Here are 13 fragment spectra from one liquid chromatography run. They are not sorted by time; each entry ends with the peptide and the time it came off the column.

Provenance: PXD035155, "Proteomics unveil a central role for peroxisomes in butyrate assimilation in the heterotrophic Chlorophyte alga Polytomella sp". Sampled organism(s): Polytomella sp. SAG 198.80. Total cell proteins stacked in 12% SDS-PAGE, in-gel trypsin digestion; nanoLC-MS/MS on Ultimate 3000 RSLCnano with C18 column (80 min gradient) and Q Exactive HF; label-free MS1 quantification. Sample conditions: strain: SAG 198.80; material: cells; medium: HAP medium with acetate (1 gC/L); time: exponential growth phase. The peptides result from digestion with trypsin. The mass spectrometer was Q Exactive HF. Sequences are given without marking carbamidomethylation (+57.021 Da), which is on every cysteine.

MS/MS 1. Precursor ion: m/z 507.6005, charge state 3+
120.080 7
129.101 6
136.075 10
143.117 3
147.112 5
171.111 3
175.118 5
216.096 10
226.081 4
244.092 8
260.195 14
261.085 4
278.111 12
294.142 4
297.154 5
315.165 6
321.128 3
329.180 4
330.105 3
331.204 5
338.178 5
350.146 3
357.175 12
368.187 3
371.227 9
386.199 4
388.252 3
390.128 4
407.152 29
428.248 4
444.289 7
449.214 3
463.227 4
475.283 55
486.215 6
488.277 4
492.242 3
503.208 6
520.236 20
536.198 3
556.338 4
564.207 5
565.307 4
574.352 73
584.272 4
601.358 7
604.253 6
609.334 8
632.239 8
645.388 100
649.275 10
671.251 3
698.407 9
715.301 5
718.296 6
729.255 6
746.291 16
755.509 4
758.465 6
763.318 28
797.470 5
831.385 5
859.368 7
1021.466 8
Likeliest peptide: YNELENIAVSQLK
Assignment confidence: secure, 99%
Peak assignments: 129.101 -> y1-H2O, 136.075 -> Imm-Y, 143.117 -> internal AV-CO, 147.112 -> y1, 171.111 -> internal AV, 216.096 -> internal SQ, 226.081 -> internal NE-H2O, 244.092 -> internal NE, 260.195 -> y2, 261.085 -> b2-NH3, 278.111 -> b2, 297.154 -> internal VSQ-H2O, 315.165 -> internal VSQ, 329.180 -> internal SQL, 357.175 -> internal NEL, 371.227 -> y3-NH3, 386.199 -> internal AVSQ, 388.252 -> y3, 390.128 -> b3-NH3, 407.152 -> b3, 428.248 -> y8-NH3++, 475.283 -> y4, 486.215 -> internal NELE, 492.242 -> a4, 503.208 -> b4-NH3, 520.236 -> b4, 556.338 -> y5-H2O, 574.352 -> y5, 645.388 -> y6, 649.275 -> b5, 746.291 -> b6-NH3, 758.465 -> y7, 763.318 -> b6, 859.368 -> b7-NH3
Retention time: 37.4 min

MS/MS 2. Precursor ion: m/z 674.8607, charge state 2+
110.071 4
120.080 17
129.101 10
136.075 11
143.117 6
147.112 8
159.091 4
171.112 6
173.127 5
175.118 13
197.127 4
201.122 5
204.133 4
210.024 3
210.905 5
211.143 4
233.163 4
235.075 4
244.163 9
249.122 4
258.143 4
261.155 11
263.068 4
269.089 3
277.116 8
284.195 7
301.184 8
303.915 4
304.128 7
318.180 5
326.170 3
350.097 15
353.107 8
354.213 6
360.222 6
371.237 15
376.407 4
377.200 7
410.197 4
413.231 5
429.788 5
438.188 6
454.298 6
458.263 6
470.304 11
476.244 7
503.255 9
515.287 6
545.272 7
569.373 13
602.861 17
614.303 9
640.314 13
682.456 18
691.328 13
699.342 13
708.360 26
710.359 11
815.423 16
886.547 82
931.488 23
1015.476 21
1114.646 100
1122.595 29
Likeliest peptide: SM(+15.99)DLGFLVVPVR
Assignment confidence: secure, 99%
Peak assignments: 120.080 -> Imm-F, 175.118 -> y1, 235.075 -> b2, 318.180 -> internal LGF, 350.097 -> b3, 354.213 -> y3-NH3, 371.237 -> y3, 470.304 -> y4, 569.373 -> y5, 682.456 -> y6, 815.423 -> b8-CH4SO, 886.547 -> y8, 1114.646 -> y10
Retention time: 45.8 min

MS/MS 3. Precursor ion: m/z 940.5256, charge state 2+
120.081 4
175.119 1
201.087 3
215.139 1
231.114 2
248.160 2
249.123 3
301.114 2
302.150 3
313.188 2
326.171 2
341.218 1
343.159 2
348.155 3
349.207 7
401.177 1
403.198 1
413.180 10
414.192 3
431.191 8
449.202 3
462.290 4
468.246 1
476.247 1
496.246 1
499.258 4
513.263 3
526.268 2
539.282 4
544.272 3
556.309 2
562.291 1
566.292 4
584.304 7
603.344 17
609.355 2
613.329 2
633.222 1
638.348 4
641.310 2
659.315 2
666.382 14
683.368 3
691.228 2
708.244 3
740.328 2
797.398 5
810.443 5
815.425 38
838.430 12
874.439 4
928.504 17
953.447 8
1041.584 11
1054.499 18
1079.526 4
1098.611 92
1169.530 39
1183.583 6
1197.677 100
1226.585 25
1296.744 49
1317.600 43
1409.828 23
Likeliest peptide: AVGDQLVVGLIPDSEIVR
Assignment confidence: secure, 99%
Peak assignments: 175.119 -> y1, 301.114 -> internal GDQ, 326.171 -> internal IPD, 341.218 -> internal QLV, 343.159 -> b4, 556.309 -> a6, 566.292 -> b6-H2O, 584.304 -> b6, 603.344 -> y5, 641.310 -> internal PDSEIV, 683.368 -> b7, 815.425 -> y7, 928.504 -> y8, 1041.584 -> y9, 1098.611 -> y10, 1197.677 -> y11, 1296.744 -> y12, 1409.828 -> y13
Retention time: 50.9 min

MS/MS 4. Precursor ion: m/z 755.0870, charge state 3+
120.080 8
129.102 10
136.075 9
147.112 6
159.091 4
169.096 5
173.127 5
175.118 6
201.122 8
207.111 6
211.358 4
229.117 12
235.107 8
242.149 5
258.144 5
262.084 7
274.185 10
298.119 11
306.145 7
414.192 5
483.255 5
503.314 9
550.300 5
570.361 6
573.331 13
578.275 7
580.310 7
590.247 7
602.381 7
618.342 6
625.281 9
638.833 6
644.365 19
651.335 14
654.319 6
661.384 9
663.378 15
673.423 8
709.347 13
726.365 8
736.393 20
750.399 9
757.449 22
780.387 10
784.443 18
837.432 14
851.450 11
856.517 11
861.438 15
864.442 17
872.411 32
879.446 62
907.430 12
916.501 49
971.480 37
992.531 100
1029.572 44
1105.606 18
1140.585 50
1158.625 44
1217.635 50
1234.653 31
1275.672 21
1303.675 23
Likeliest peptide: VEIAHLSELIELDQAVVEKK
Assignment confidence: secure, 99%
Peak assignments: 129.102 -> y1-H2O, 147.112 -> y1, 201.122 -> a2, 229.117 -> b2, 414.192 -> internal DQAV, 503.314 -> y4, 550.300 -> b5, 602.381 -> y5, 663.378 -> b6, 673.423 -> y6, 750.399 -> b7, 784.443 -> y7-NH3, 851.450 -> a8, 861.438 -> b8-H2O, 879.446 -> b8, 916.501 -> y8, 992.531 -> b9, 1029.572 -> y9, 1105.606 -> b10, 1158.625 -> y10, 1234.653 -> b11
Retention time: 46.1 min

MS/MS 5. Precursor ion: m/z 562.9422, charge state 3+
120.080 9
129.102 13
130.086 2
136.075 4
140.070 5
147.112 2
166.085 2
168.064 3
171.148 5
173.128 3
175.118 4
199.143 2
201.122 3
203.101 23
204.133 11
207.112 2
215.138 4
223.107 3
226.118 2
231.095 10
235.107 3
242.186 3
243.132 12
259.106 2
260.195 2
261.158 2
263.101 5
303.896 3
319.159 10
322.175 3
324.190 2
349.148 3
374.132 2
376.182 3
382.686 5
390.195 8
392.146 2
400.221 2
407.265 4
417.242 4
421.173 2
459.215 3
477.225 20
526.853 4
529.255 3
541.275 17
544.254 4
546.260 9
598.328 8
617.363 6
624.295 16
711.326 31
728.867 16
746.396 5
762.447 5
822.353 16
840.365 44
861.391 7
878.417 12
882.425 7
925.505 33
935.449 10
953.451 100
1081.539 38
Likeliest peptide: TEFDIKLESFSADGK
Assignment confidence: secure, 99%
Peak assignments: 120.080 -> Imm-F, 129.102 -> y1-H2O, 130.086 -> y1-NH3, 147.112 -> y1, 203.101 -> a2, 204.133 -> y2, 207.112 -> internal SF-CO, 215.138 -> internal LE-CO, 231.095 -> b2, 235.107 -> internal SF, 242.186 -> internal IK, 243.132 -> internal LE, 263.101 -> internal FD, 319.159 -> y3, 376.182 -> internal FDI, 390.195 -> y4, 459.215 -> y5-H2O, 477.225 -> y5, 529.255 -> y14+++, 541.275 -> y10++, 624.295 -> y6, 711.326 -> y7, 728.867 -> y13++, 822.353 -> y8-H2O, 840.365 -> y8, 935.449 -> y9-H2O, 953.451 -> y9, 1081.539 -> y10
Retention time: 33.8 min

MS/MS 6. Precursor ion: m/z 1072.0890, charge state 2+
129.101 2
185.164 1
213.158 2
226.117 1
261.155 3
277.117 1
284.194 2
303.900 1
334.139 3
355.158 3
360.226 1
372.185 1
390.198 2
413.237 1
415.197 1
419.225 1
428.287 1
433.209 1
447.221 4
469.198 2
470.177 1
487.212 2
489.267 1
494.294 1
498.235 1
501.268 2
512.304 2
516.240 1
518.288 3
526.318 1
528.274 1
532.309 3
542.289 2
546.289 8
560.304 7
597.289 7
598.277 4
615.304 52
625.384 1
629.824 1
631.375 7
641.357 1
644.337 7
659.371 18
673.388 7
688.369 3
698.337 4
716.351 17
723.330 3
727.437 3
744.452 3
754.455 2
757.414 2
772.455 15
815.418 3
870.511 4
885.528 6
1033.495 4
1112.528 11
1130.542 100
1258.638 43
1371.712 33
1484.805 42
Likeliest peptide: VLFEGILLKPSMVTPGAENK
Assignment confidence: secure, 99%
Peak assignments: 129.101 -> y1-H2O, 185.164 -> a2, 213.158 -> b2, 226.117 -> internal PGA, 261.155 -> y2, 277.117 -> internal FE, 284.194 -> internal GIL, 334.139 -> internal FEG, 355.158 -> internal PGAE, 360.226 -> b3, 372.185 -> y3-H2O, 390.198 -> y3, 413.237 -> internal EGIL, 415.197 -> internal PSMV, 447.221 -> internal LFEG, 469.198 -> internal PGAEN, 489.267 -> b4, 528.274 -> b5-H2O, 546.289 -> b5, 597.289 -> y6-H2O, 598.277 -> y6-NH3, 615.304 -> y6, 629.824 -> y12++, 631.375 -> a6, 641.357 -> b6-H2O, 659.371 -> b6, 698.337 -> y7-H2O, 716.351 -> y7, 772.455 -> b7, 815.418 -> y8, 885.528 -> b8, 1033.495 -> y10, 1112.528 -> y11-H2O, 1130.542 -> y11, 1258.638 -> y12, 1371.712 -> y13, 1484.805 -> y14
Retention time: 45.7 min

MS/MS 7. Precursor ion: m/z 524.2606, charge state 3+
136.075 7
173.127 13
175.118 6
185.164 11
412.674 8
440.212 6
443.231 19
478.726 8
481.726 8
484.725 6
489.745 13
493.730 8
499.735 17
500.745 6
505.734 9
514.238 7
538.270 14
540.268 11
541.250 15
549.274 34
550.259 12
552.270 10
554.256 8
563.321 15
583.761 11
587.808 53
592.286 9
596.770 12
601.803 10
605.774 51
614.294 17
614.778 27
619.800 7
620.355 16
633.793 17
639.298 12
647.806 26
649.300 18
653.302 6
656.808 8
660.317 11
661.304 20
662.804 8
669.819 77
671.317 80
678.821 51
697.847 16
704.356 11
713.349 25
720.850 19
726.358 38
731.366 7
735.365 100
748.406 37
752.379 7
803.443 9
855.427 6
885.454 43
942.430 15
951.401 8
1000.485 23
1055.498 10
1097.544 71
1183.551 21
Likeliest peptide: SLSWPDHQQFLGR
Assignment confidence: secure, 99%
Peak assignments: 173.127 -> a2, 175.118 -> y1, 443.231 -> y7++, 500.745 -> y8++, 540.268 -> y9-H2O++, 541.250 -> internal HQQF, 549.274 -> y9++, 620.355 -> y5, 633.793 -> y10-NH3++, 661.304 -> b11-H2O++, 731.366 -> y6-NH3, 748.406 -> y6, 885.454 -> y7, 1000.485 -> y8, 1097.544 -> y9
Retention time: 30.3 min

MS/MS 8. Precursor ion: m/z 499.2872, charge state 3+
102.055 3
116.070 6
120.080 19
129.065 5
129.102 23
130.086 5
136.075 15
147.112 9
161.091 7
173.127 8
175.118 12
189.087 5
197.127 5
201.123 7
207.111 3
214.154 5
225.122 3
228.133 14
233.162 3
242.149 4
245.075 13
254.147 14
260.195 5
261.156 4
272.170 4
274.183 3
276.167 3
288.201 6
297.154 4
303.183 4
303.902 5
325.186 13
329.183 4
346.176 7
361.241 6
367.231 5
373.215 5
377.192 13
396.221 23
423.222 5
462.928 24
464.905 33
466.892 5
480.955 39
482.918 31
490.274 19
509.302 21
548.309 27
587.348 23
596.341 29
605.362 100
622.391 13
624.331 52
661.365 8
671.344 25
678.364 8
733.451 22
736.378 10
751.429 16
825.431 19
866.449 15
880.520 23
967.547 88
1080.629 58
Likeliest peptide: STVQISFKPFTLK
Assignment confidence: secure, 99%
Peak assignments: 120.080 -> Imm-F, 129.102 -> y1-H2O, 130.086 -> y1-NH3, 147.112 -> y1, 161.091 -> a2, 173.127 -> internal TV-CO, 189.087 -> b2, 201.123 -> internal TV, 214.154 -> internal QI-CO, 228.133 -> internal VQ, 242.149 -> internal QI, 260.195 -> y2, 276.167 -> internal FK, 303.183 -> y5++, 346.176 -> internal PFT, 361.241 -> y3, 367.231 -> y6++, 587.348 -> y5-H2O, 596.341 -> y10-NH3++, 605.362 -> y5, 733.451 -> y6, 880.520 -> y7, 967.547 -> y8, 1080.629 -> y9
Retention time: 37.8 min

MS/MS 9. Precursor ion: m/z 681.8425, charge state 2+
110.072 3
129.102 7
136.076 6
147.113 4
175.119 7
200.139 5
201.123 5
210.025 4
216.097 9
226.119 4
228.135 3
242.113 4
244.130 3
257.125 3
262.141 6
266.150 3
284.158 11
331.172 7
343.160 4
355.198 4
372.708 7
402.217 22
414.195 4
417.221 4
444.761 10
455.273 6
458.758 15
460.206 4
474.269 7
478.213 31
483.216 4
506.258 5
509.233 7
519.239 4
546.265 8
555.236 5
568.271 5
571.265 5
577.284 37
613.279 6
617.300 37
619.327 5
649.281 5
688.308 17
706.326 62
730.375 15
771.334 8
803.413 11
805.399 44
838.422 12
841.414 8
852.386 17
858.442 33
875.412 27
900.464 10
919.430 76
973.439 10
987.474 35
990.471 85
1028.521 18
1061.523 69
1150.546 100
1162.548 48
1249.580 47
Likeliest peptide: ISTAANVEVSEDK
Assignment confidence: secure, 99%
Peak assignments: 129.102 -> y1-H2O, 147.113 -> y1, 201.123 -> b2, 244.130 -> y2-H2O, 257.125 -> internal AAN, 262.141 -> y2, 284.158 -> b3-H2O, 343.160 -> internal NVE, 355.198 -> b4-H2O, 414.195 -> internal ANVE, 460.206 -> y4-H2O, 478.213 -> y4, 577.284 -> y5, 688.308 -> y6-H2O, 706.326 -> y6, 805.399 -> y7, 919.430 -> y8, 973.439 -> y9-NH3, 990.471 -> y9, 1061.523 -> y10, 1162.548 -> y11, 1249.580 -> y12
Retention time: 12.1 min

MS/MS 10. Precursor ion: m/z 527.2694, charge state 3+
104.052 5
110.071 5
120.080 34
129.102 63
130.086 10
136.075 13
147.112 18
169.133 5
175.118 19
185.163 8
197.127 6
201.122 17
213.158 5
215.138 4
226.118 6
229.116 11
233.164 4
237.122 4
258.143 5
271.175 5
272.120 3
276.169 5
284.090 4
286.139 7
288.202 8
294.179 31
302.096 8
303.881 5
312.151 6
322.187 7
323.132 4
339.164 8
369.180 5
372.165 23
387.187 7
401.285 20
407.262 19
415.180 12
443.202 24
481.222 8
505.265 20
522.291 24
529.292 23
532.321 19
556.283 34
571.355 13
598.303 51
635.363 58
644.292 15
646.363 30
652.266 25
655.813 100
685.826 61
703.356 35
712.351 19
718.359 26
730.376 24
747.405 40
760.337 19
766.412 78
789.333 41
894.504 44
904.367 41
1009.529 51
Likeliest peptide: GVIDGEDKMIDLFK
Assignment confidence: secure, 99%
Peak assignments: 104.052 -> Imm-M, 120.080 -> Imm-F, 129.102 -> a2, 130.086 -> y1-NH3, 147.112 -> y1, 185.163 -> internal VI-CO, 201.122 -> internal ID-CO, 213.158 -> internal VI, 229.116 -> internal ID, 276.169 -> y2-H2O, 286.139 -> internal IDG, 294.179 -> y2, 302.096 -> internal DGE, 407.262 -> y3, 415.180 -> internal IDGE, 505.265 -> y8++, 522.291 -> y4, 598.303 -> y10++, 655.813 -> y11++, 703.356 -> y12-H2O++, 712.351 -> y12++, 766.412 -> y6, 894.504 -> y7, 1009.529 -> y8
Retention time: 42.4 min

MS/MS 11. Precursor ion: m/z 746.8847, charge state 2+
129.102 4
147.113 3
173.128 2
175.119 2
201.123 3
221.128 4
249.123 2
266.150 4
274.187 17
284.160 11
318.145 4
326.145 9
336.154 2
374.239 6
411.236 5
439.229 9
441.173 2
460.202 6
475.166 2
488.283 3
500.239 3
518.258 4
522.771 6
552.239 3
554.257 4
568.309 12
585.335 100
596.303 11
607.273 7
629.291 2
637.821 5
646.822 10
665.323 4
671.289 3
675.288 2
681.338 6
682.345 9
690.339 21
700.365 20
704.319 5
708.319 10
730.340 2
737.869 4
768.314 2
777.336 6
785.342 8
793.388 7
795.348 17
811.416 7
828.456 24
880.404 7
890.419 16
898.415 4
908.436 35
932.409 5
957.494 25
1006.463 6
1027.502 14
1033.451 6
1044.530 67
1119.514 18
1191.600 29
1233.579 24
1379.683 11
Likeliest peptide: ISTFSEKDPNNIK
Assignment confidence: secure, 99%
Peak assignments: 129.102 -> y1-H2O, 147.113 -> y1, 173.128 -> a2, 201.123 -> b2, 221.128 -> internal TF-CO, 249.123 -> internal TF, 284.160 -> b3-H2O, 318.145 -> internal STF-H2O, 326.145 -> internal PNN, 336.154 -> internal STF, 374.239 -> y3, 439.229 -> internal PNNI, 441.173 -> internal DPNN, 460.202 -> internal SEKD, 488.283 -> y4, 518.258 -> b5-H2O, 522.771 -> y9++, 568.309 -> y5-NH3, 585.335 -> y5, 596.303 -> y10++, 637.821 -> y11-H2O++, 646.822 -> y11++, 681.338 -> y12-H2O++, 682.345 -> y6-H2O, 690.339 -> y12++, 700.365 -> y6, 828.456 -> y7, 890.419 -> b8-H2O, 908.436 -> b8, 957.494 -> y8, 1027.502 -> y9-NH3, 1044.530 -> y9, 1191.600 -> y10, 1233.579 -> b11, 1379.683 -> y12
Retention time: 11.8 min

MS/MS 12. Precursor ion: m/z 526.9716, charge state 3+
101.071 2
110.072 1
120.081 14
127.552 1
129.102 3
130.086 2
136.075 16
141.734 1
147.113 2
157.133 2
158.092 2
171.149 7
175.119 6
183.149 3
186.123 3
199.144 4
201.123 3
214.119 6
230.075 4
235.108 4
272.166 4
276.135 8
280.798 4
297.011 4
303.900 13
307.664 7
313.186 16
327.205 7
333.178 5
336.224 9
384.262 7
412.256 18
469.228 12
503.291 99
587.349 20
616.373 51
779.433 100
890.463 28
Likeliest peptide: VVNVLFQYLGTAVR
Assignment confidence: secure, 99%
Peak assignments: 101.071 -> Imm-Q, 120.081 -> Imm-F, 136.075 -> Imm-Y, 158.092 -> y1-NH3, 171.149 -> a2, 175.119 -> y1, 186.123 -> internal VN-CO, 199.144 -> b2, 214.119 -> internal VN, 276.135 -> internal FQ, 313.186 -> b3, 327.205 -> internal NVL, 384.262 -> a4, 412.256 -> b4, 503.291 -> y5, 616.373 -> y6, 779.433 -> y7, 890.463 -> y8-NH3
Retention time: 56.9 min

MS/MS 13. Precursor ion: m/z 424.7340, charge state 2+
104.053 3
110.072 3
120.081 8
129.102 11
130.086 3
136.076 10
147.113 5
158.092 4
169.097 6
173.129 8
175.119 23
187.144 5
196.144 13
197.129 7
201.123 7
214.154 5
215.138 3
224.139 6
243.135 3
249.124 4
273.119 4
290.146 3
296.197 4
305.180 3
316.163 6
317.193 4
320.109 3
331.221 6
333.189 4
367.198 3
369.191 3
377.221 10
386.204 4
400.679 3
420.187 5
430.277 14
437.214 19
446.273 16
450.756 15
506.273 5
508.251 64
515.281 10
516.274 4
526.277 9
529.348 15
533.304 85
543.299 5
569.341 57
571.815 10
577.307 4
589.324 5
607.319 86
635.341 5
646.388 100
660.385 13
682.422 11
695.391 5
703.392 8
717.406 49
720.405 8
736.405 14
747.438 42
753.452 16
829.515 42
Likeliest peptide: QLVAFDR
Assignment confidence: secure, 99%
Peak assignments: 120.081 -> Imm-F, 158.092 -> y1-NH3, 175.119 -> y1, 214.154 -> a2, 224.139 -> b2-H2O, 273.119 -> y2-NH3, 290.146 -> y2, 420.187 -> y3-NH3, 437.214 -> y3, 508.251 -> y4, 607.319 -> y5, 720.405 -> y6
Likely interfering peptide: VTISLTGR, charge 2, m/z 423.75; its peaks: 201.123 -> b2, 333.189 -> y3, 446.273 -> y4, 533.304 -> y5, 646.388 -> y6, 747.438 -> y7
Retention time: 19.4 min